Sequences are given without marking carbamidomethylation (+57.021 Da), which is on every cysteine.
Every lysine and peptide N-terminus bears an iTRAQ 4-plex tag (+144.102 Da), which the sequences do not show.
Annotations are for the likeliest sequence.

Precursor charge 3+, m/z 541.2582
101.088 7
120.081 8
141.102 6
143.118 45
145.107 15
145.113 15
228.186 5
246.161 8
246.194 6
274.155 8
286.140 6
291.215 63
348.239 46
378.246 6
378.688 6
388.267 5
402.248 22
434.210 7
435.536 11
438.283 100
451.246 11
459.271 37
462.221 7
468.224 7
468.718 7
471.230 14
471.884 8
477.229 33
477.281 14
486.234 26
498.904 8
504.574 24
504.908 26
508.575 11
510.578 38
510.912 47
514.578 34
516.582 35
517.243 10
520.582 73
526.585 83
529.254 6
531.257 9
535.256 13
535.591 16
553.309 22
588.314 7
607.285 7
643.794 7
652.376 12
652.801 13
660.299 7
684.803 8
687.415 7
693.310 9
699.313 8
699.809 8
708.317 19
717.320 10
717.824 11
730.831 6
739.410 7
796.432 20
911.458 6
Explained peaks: y1 +K at 291.215 | y2 +G at 348.239 | y5++ +LQE(+37.95) at 378.688 | y7++ +SQ at 486.234 | b1 +E at 274.155 | y7-H2O++ at 477.229 | precursor-H2O+++ at 535.256 | immonium F at 120.081 | precursor-H2O+++ M+1 at 535.591
Sequence: EFTESQLQEGK and a calcium ion in place of two protons (+37.947 Da), position not fixed by the fragments
Estimated confidence: 90%
Measured neutral mass: 1620.753 Da

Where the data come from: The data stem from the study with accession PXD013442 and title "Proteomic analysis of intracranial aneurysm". The sample comes from Homo sapiens. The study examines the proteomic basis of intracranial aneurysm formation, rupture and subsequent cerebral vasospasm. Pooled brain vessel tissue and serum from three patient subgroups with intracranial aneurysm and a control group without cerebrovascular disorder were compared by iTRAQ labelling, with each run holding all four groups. Sample conditions: material: brain vessel tissue; groups in itraq mix: control and three intracranial aneurysm subgroups (pooled). Digestion of the proteins employed trypsin. Acquisition details: instrument LTQ Orbitrap, fragmentation HCD.